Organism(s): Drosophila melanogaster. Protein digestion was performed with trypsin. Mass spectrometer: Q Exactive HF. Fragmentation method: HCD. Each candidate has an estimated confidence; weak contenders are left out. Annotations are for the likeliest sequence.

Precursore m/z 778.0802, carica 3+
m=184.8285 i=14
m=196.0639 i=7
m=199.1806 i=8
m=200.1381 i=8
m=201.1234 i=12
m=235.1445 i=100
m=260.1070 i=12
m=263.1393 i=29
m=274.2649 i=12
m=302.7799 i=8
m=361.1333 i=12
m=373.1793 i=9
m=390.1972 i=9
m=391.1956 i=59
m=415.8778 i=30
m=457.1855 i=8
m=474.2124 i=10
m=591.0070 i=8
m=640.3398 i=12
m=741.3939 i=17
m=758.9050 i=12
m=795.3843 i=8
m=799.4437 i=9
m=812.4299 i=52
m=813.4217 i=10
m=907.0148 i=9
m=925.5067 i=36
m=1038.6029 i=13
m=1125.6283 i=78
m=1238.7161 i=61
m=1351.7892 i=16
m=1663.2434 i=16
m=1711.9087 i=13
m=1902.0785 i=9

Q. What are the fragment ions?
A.
201.12 IS internal
235.14 a2
260.11 QM internal
263.14 b2
361.13 DSSA internal
390.20 y3
391.20 b3
640.34 y5
741.39 y6
795.38 y7-NH3
812.43 y7
925.51 y8
1038.60 y9
1125.63 y10
1238.72 y11
1351.79 y12
1711.91 y16

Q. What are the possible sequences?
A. YVQMVDSSAIISLIATHLQDK
Confidence: near certain
Could also be: none found

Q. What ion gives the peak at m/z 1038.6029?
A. m/z 1038.6029 is identified as y9, representing the last 9 residues (LIATHLQDK), charge 1+.

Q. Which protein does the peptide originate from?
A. Su(P) protein (mPges2, O77287), residues 183 to 203.

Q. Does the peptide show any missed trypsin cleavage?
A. None.